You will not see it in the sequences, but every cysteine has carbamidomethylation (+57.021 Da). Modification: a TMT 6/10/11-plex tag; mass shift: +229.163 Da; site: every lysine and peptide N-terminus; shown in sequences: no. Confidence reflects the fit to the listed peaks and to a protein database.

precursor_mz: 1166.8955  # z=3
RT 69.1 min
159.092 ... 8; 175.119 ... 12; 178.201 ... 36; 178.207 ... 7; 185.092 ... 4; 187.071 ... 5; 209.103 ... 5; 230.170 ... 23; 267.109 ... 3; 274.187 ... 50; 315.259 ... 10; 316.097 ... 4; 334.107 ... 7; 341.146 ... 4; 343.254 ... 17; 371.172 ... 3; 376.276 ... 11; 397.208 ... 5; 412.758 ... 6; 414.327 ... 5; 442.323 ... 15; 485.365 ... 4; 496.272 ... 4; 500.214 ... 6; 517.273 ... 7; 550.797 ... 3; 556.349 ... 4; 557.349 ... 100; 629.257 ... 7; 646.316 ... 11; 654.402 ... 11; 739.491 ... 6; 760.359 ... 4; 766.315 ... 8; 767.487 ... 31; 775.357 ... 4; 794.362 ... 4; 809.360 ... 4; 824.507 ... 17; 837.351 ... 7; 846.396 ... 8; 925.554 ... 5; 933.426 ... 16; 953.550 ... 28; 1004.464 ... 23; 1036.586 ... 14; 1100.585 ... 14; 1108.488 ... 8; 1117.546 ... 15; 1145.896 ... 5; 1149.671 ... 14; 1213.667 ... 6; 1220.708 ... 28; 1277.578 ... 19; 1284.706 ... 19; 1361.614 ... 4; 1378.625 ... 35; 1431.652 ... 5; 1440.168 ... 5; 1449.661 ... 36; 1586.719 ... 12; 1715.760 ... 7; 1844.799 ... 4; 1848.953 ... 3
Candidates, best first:
- LVDPLGEM(+15.99)LAPSWEEHATCLASAEEQDVR, probability 99%
Modified residues: oxidation on M8
Theoretical neutral mass: 3497.6646 Da
Explained intensity: 85%
Cleavages seen: 25 of 28
Measured neutral mass: 3497.665 Da
Interpreted peaks:
W immonium: 159.092
y1+: 175.119
internal-PS: 185.092
internal-GE: 187.071
internal-HA: 209.103
tag ion: 230.170
internal-EH: 267.109
y2+: 274.187
a1+: 315.259
internal-GEM(+15.99)-H2O: 316.097
internal-GEM(+15.99): 334.107
b1+: 343.254
internal-PSW: 371.172
internal-PLGE: 397.208
a2+: 414.327
b2+: 442.323
internal-PSWE: 500.214
y4+: 517.273
b3+: 557.349
internal-PSWEE: 629.257
y5+: 646.316
b4+: 654.402
a5+: 739.491
internal-PSWEEH: 766.315
b5+: 767.487
y6+: 775.357
b6+: 824.507
y7+: 846.396
a7+: 925.554
y8+: 933.426
b7+: 953.550
y9+: 1004.464
b8-CH4SO+: 1036.586
b8+: 1100.585
y10+: 1117.546
b9-CH4SO+: 1149.671
b9+: 1213.667
b10-CH4SO+: 1220.708
y11+: 1277.578
b10+: 1284.706
y12+: 1378.625
y13-H2O+: 1431.652
y13+: 1449.661
y14+: 1586.719
y15+: 1715.760
y16+: 1844.799
b15-CH4SO+: 1848.953

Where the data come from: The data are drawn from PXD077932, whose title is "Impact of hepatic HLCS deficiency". The material is from Mus musculus. The sample: run type: fraction series; material: liver; genotype: Hlcs floxed; time: 24 h fasted; tmt mix: eGFP-injected control and iCre-injected Hlcs liver knockout; fraction: 15. Digested with trypsin. Tandem mass spectra were obtained on Orbitrap Fusion Lumos by means of HCD fragmentation.